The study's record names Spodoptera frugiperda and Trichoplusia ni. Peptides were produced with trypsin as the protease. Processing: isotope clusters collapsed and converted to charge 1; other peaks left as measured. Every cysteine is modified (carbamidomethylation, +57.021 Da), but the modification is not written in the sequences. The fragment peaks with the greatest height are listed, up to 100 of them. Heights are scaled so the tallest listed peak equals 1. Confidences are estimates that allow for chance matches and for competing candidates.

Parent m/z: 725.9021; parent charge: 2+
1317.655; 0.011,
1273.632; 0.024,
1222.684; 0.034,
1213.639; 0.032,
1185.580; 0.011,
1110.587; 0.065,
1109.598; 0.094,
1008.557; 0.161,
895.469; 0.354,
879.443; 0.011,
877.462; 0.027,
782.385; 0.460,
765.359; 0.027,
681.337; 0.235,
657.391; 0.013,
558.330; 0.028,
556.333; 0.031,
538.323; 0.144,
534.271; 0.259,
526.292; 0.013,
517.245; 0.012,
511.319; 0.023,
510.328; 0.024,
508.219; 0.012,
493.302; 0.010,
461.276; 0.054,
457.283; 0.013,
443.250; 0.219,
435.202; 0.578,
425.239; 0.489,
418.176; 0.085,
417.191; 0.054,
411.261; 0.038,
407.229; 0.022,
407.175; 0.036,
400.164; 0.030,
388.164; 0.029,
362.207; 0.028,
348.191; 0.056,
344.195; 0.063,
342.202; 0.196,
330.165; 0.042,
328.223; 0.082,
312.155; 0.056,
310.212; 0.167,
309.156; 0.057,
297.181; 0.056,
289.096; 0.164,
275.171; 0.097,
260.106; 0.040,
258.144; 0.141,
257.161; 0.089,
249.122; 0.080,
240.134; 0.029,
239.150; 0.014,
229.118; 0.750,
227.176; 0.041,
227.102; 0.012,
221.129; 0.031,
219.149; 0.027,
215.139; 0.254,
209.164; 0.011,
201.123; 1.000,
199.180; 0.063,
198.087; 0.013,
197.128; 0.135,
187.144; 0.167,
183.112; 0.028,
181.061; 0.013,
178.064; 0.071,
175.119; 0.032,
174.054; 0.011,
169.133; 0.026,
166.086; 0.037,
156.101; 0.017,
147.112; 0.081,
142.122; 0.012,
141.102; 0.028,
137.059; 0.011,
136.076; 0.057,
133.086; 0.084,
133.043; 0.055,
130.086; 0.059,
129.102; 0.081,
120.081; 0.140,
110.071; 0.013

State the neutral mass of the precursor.
It comes to 1449.790 Da, via (m/z − 1.00728) × 2.

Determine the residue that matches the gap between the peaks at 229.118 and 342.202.
Observed 113.084, residue mass 113.084, matched to leucine or isoleucine (L/I).

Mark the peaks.
147.11 -> y1, 275.17 -> y2, 435.20 -> y3, 534.27 -> y4, 681.34 -> y5, 782.39 -> y6, 895.47 -> y7, 1008.56 -> y8, 1109.60 -> y9, 1222.68 -> y10, 229.12 -> b2, 342.20 -> b3, 443.25 -> b4, 556.33 -> b5, 129.10 -> y1-18, 130.09 -> y1-17, 257.16 -> y2-18, 258.14 -> y2-17, 417.19 -> y3-18, 418.18 -> y3-17, 517.25 -> y4-17, 765.36 -> y6-17, 877.46 -> y7-18, 425.24 -> b4-18, 538.32 -> b5-18, 201.12 -> a2, 187.14 -> LT-28 internal, 197.13 -> LT-18 internal, 199.18 -> IL-28 internal, 215.14 -> LT internal, 221.13 -> TF-28 internal, 227.18 -> IL internal, 249.12 -> TF internal, 260.11 -> VC internal, 289.10 -> CQ internal, 310.21 -> ILT-18 internal, 328.22 -> ILT internal, 344.20 -> LTF-18 internal, 348.19 -> TFV internal, 362.21 -> LTF internal, 388.16 -> VCQ internal, 407.18 -> FVC internal, 461.28 -> LTFV internal, 508.22 -> TFVC internal, 120.08 -> imm(F), 133.04 -> imm(C(cam))

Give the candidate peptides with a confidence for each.
DILTLLTFVCQK
Match probability: 99%

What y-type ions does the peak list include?
y1, y2, y3, y4, y5, y6, y7, y8, y9 and y10.